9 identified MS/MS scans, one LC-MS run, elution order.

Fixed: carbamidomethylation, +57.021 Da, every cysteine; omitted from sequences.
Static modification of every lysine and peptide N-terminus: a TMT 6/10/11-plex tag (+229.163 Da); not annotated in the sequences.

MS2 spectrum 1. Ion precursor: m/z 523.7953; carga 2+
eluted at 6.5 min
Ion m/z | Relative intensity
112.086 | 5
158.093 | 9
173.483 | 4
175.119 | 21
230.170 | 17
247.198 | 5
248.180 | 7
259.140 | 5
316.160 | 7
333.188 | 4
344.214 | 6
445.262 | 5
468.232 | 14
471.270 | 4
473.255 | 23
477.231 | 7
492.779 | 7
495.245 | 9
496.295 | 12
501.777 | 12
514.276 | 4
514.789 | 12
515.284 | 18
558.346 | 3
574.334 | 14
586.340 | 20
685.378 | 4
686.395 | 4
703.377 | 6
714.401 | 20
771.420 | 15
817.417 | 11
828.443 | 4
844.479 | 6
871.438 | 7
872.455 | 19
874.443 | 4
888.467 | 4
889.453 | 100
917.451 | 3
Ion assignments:
- y1, 175.12
- y3, 333.19
- y5, 574.33
- y6, 703.38
- b1, 344.21
- b2, 473.26
- b3, 586.34
- b4, 714.40
- b5, 771.42
- y1-NH3, 158.09
- y2-NH3, 259.14
- y3-NH3, 316.16
- a2, 445.26
- a3, 558.35
- precursor-H2O^2+, 514.79
- precursor-NH3^2+, 515.28
- R-NH3 immonium, 112.09
- tag ion, 230.17
Call: NELQGTR
Confidence: confident
Modified residues: only the fixed ones
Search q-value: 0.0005
Species: Chlamydomonas reinhardtii
Order taken from the database: none

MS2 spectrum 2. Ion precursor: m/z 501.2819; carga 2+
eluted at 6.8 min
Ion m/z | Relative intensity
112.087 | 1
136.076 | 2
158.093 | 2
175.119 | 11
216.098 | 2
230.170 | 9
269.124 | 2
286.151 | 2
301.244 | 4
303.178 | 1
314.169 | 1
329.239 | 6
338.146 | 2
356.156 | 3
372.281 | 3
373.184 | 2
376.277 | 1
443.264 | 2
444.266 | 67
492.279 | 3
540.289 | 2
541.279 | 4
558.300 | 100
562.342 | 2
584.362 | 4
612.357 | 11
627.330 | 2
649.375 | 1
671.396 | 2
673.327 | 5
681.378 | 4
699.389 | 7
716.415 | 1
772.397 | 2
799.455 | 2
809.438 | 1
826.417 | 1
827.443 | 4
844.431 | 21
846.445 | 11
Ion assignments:
- y1, 175.12
- y2, 303.18
- y5, 558.30
- y6, 673.33
- b1, 329.24
- b2, 444.27
- b4, 612.36
- b5, 699.39
- b6, 827.44
- y1-NH3, 158.09
- y2-NH3, 286.15
- y3-NH3, 373.18
- y5-H2O, 540.29
- y5-NH3, 541.28
- b5-H2O, 681.38
- b6-H2O, 809.44
- a1, 301.24
- a4, 584.36
- a5, 671.40
- a6, 799.46
- precursor-H2O^2+, 492.28
- internal-SQ, 216.10
- R-NH3 immonium, 112.09
- tag ion, 230.17
Call: VDPASQR
Confidence: confident
Modified residues: only the fixed ones
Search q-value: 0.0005
Species: Chlamydomonas reinhardtii
Order taken from the database: P3-A4

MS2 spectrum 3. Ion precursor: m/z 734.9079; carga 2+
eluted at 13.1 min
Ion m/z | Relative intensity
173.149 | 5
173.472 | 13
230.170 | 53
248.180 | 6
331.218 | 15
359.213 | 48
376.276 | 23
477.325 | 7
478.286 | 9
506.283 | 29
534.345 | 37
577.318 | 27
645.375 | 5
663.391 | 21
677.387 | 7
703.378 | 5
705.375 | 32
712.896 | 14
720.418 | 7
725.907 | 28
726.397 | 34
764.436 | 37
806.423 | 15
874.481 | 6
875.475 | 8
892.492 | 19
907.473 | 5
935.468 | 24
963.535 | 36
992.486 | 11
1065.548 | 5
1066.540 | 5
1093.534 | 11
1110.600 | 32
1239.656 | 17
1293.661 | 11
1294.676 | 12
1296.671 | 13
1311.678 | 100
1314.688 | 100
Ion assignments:
- y1, 376.28
- y2, 477.33
- y3, 534.35
- y4, 663.39
- y5, 764.44
- y6, 892.49
- y7, 963.54
- y8, 1110.60
- b1, 359.21
- b2, 506.28
- b3, 577.32
- b4, 705.38
- b5, 806.42
- b6, 935.47
- b7, 992.49
- b8, 1093.53
- y4-H2O, 645.38
- y6-H2O, 874.48
- y6-NH3, 875.48
- a1, 331.22
- a2, 478.29
- a4, 677.39
- a6, 907.47
- a8, 1065.55
- precursor-H2O^2+, 725.91
- precursor-NH3^2+, 726.40
- tag ion, 230.17
Call: EFAQTEGTK
Confidence: confident
Modified residues: only the fixed ones
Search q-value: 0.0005
Species: Chlamydomonas reinhardtii
Order taken from the database: none

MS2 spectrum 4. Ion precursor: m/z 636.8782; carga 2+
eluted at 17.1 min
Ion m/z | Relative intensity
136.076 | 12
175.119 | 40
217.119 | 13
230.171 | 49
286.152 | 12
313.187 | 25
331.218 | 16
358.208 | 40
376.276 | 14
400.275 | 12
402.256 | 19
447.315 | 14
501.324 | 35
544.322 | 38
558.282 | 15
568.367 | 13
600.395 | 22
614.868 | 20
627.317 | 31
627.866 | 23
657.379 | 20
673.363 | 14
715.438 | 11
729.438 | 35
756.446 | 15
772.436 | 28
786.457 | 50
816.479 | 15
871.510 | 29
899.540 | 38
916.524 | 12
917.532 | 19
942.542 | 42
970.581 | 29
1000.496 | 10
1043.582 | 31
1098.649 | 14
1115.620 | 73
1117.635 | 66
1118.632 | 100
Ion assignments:
- y1, 175.12
- y5, 544.32
- y6, 673.36
- y7, 772.44
- y8, 871.51
- y9, 942.54
- b1, 331.22
- b2, 402.26
- b3, 501.32
- b4, 600.40
- b5, 729.44
- b6, 786.46
- b7, 899.54
- b8, 970.58
- b9, 1098.65
- y2-NH3, 286.15
- precursor-H2O^2+, 627.87
- internal-LAQ, 313.19
- tag ion, 230.17
Call: TAVVEGLAQR
Confidence: confident
Modified residues: only the fixed ones
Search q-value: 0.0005
Species: Chlamydomonas reinhardtii
Order taken from the database: none

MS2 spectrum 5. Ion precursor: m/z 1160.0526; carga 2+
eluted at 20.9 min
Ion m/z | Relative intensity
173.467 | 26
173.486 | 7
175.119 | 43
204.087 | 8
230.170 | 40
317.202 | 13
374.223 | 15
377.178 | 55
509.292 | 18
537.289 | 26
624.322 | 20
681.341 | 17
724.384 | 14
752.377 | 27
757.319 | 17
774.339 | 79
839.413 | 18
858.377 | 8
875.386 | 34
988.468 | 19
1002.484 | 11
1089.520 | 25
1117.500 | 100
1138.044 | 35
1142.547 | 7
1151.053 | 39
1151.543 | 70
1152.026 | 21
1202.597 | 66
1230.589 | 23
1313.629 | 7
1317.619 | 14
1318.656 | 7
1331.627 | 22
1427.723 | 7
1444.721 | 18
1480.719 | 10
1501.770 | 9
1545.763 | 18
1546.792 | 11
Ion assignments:
- y1, 175.12
- y3, 377.18
- y7, 774.34
- y8, 875.39
- y9, 988.47
- y10, 1089.52
- y11, 1202.60
- y12, 1317.62
- b1, 317.20
- b2, 374.22
- b3, 537.29
- b4, 624.32
- b5, 681.34
- b6, 752.38
- b7, 839.41
- b8, 1002.48
- b9, 1117.50
- b10, 1230.59
- b11, 1331.63
- b12, 1444.72
- b13, 1545.76
- y7-NH3, 757.32
- b11-H2O, 1313.63
- a3, 509.29
- a6, 724.38
- precursor-H2O^2+, 1151.05
- precursor-NH3^2+, 1151.54
- tag ion, 230.17
Call: SGYSGASYDITLTPQGDSDR
Confidence: confident
Modified residues: only the fixed ones
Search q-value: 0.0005
Species: Chlamydomonas reinhardtii
Order taken from the database: P14-D17, S18-D19

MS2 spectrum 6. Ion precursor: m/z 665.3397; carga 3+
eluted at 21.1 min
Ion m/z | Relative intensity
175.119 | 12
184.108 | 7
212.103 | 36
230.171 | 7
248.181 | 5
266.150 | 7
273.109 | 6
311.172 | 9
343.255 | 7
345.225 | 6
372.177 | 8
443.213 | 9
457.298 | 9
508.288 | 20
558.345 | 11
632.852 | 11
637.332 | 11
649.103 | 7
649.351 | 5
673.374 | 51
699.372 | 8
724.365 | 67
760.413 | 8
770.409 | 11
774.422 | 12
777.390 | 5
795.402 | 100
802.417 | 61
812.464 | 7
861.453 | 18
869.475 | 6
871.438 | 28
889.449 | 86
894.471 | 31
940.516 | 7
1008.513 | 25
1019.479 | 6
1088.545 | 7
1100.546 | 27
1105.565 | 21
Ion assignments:
- y1, 175.12
- y3, 345.23
- y4, 508.29
- y5, 637.33
- y6, 724.37
- y7, 795.40
- y8, 894.47
- y9, 1008.51
- y10, 1105.57
- b1, 343.26
- b2, 457.30
- b3, 558.35
- b4, 673.37
- b5, 802.42
- b6, 889.45
- b8, 1100.55
- y7-H2O, 777.39
- y10-NH3, 1088.55
- b6-H2O, 871.44
- a5, 774.42
- a6, 861.45
- internal-PN-CO, 184.11
- internal-PN, 212.10
- internal-PNV, 311.17
- tag ion, 230.17
Call: LNTDESPNVASEYGIR
Confidence: confident
Modified residues: only the fixed ones
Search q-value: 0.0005
Species: Chlamydomonas reinhardtii
Order taken from the database: G14-I15

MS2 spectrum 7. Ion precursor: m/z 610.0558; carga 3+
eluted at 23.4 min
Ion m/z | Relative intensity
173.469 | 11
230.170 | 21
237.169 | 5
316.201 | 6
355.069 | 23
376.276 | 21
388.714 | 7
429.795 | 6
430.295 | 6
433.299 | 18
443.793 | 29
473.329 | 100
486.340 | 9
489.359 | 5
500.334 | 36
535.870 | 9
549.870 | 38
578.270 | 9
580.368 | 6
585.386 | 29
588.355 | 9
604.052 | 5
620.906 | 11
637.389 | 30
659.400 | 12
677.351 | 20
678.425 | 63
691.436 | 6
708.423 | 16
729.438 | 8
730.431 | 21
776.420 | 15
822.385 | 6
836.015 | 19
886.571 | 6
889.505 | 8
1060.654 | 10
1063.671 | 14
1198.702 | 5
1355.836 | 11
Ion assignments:
- y1, 376.28
- y2, 473.33
- y2^2+, 237.17
- y3, 588.36
- y4, 659.40
- y5, 730.43
- b4, 886.57
- b4^2+, 443.79
- b5^2+, 500.33
- b6^2+, 549.87
- b7^2+, 585.39
- b8^2+, 620.91
- b9, 1355.84
- b9^2+, 678.43
- precursor-H2O^3+, 604.05
- tag ion, 230.17
Call: KLGELVAADPK
Confidence: confident
Modified residues: only the fixed ones
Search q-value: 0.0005
Species: Chlamydomonas reinhardtii
Order taken from the database: K1-E4
Likely co-fragmented peptide: GGSM[Oxidation]VVLTQAGFGK (3+, m/z 609.35): y2 433.30, y3 580.37, y4 637.39, b5 677.35, y5 708.42, b6 776.42, b7 889.51

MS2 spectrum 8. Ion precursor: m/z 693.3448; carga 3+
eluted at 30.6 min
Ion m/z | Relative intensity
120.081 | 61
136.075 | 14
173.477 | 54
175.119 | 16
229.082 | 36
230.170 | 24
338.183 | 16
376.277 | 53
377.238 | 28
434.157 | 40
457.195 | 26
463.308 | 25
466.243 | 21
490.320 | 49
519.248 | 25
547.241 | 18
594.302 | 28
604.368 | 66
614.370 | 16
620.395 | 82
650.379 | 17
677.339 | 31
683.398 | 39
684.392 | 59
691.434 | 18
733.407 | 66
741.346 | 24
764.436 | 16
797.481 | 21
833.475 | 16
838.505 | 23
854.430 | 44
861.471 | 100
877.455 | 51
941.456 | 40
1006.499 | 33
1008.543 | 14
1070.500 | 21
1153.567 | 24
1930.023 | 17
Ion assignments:
- y1, 175.12
- y2, 338.18
- y3, 466.24
- y4, 594.30
- y5, 741.35
- y6, 854.43
- y7, 941.46
- y8, 1070.50
- b1, 377.24
- b2, 490.32
- b3, 604.37
- b4, 733.41
- b5, 861.47
- b6, 1008.54
- y5-CH4SO, 677.34
- y7-CH4SO, 877.46
- y8-CH4SO, 1006.50
- y9-CH4SO, 1153.57
- a5, 833.48
- F immonium, 120.08
- Y immonium, 136.08
- tag ion, 230.17
Call: FLNEQFESLM[Oxidation]QQYR
Confidence: confident
Modified residues: oxidation on M10
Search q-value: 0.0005
Species: Chlamydomonas reinhardtii
Order taken from the database: none

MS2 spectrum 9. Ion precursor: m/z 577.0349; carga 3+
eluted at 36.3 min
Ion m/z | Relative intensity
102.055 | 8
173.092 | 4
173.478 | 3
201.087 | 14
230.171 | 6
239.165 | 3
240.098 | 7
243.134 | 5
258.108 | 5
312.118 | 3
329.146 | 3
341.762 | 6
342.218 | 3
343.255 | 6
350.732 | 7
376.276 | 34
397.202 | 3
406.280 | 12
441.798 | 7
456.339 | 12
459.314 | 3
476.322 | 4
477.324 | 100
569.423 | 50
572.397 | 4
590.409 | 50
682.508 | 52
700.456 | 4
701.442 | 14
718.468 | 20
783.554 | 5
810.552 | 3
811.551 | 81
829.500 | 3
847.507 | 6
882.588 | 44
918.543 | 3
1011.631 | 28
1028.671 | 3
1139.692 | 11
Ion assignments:
- y1, 376.28
- y2, 477.32
- y2^2+, 239.17
- y3, 590.41
- y4, 718.47
- y5, 847.51
- y6, 918.54
- b1, 343.26
- b2, 456.34
- b3, 569.42
- b4, 682.51
- b5, 811.55
- b6, 882.59
- b7, 1011.63
- b8, 1139.69
- y2-H2O, 459.31
- y3-H2O, 572.40
- y4-H2O, 700.46
- y4-NH3, 701.44
- y4-H2O^2+, 350.73
- y5-H2O, 829.50
- a5, 783.55
- internal-EA-CO, 173.09
- internal-EA, 201.09
- internal-EQ-H2O, 240.10
- internal-LE, 243.13
- internal-EQ, 258.11
- internal-AEQ, 329.15
- E immonium, 102.06
- tag ion, 230.17
Call: ILLLEAEQLTK
Confidence: confident
Modified residues: only the fixed ones
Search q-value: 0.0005
Species: Chlamydomonas reinhardtii
Order taken from the database: none

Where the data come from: Sample species: Chlamydomonas reinhardtii. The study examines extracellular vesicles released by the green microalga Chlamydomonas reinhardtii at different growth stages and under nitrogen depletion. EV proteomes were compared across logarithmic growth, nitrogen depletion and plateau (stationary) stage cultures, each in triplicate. Sample details: material: extracellular vesicles from culture medium. Cleavage enzyme: trypsin. Peptides were fragmented with HCD and the spectra were recorded on Orbitrap Fusion.